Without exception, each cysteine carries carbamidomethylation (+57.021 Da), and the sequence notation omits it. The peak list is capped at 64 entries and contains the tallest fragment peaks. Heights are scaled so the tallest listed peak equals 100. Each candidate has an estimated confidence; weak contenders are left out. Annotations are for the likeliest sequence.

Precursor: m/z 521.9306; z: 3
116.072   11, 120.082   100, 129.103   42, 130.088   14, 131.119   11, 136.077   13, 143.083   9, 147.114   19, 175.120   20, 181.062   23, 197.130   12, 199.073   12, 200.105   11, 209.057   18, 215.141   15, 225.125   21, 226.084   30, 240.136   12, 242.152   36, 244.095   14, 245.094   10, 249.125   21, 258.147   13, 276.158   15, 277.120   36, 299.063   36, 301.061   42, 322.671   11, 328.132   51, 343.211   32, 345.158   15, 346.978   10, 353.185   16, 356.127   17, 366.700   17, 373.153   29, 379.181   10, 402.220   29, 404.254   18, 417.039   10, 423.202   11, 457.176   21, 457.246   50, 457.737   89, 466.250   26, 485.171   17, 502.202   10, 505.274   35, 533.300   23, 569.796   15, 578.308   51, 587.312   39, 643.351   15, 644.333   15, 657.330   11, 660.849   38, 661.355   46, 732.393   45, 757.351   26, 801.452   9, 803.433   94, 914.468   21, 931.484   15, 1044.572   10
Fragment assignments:
* 120.082 = imm. F
* 129.103 = y(1)-H2O
* 130.088 = y(1)-NH3
* 143.083 = internal-AA
* 147.114 = y(1)
* 200.105 = internal-QA
* 226.084 = b(2)-H2O
* 242.152 = internal-LQ
* 244.095 = b(2)
* 249.125 = internal-FE-CO
* 258.147 = y(2)-H2O
* 276.158 = y(2)
* 277.120 = internal-FE
* 322.671 = y(5)-NH3++
* 366.700 = y(6)++
* 373.153 = b(3)-H2O
* 402.220 = y(7)++
* 404.254 = y(3)
* 457.246 = y(8)-H2O++
* 457.737 = y(8)-NH3++
* 466.250 = y(8)++
* 502.202 = b(4)-H2O
* 533.300 = y(4)
* 578.308 = y(10)-H2O++
* 587.312 = y(10)++
* 643.351 = y(5)-H2O
* 644.333 = y(5)-NH3
* 660.849 = y(11)++
* 661.355 = y(5)
* 732.393 = y(6)
* 803.433 = y(7)
* 914.468 = y(8)-NH3
* 931.484 = y(8)
* 1044.572 = y(9)
Top hit: ENFELQAAQEKEK
Estimated probability: 0.99
Modifications: none
Chemical formula: C67H106N18O25
Calculated monoisotopic mass: 1562.7577 Da
Explained intensity: 65%
Cleavages seen: 11 of 12
Protein match: Ankyrin repeat domain-containing protein 17 (ANKRD17, O75179)
Residues: 1508-1520
Neutral mass: 1562.770 Da
Order not shown by the fragments: E1-N2

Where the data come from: Biological source: Homo sapiens. Cleavage enzyme: trypsin. Precursor fragmentation: HCD.